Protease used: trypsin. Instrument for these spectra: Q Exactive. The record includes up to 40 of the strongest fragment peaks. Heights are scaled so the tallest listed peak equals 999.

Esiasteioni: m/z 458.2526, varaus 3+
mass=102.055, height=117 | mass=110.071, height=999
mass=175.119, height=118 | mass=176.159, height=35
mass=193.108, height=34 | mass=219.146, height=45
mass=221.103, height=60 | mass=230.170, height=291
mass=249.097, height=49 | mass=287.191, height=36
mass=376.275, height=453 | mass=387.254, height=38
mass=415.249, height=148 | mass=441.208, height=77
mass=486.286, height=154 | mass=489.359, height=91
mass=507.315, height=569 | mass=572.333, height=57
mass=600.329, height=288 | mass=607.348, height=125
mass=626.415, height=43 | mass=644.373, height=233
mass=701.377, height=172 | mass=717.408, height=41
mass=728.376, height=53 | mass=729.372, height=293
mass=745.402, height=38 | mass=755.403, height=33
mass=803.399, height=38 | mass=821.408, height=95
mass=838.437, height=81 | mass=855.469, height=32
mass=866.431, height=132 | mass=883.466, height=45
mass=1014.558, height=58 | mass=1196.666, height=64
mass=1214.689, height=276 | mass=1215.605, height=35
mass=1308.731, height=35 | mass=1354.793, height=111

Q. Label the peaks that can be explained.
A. [(376.275, "y(1)"), (507.315, "y(2)"), (644.373, "y(3)"), (287.191, "b(1)"), (415.249, "b(2)"), (486.286, "b(3)"), (600.329, "b(4)"), (729.372, "b(5)"), (866.431, "b(6)"), (755.403, "y(4)-H2O"), (387.254, "a(2)"), (572.333, "a(4)"), (701.377, "a(5)"), (838.437, "a(6)"), (102.055, "imm. E"), (110.071, "imm. H"), (230.170, "intact tag")]

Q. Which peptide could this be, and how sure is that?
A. (tmt)-GQANEHMK(tmt) (firm, 99%)

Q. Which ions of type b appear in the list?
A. b1, b2, b3, b4, b5 and b6.

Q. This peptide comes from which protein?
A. Peptidyl-prolyl cis-trans isomerase D (NEMVEDRAFT_v1g103092, A7S3C4), residues 314 to 321.

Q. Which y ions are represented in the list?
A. y1, y2 and y3.

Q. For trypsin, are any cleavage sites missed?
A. There are none.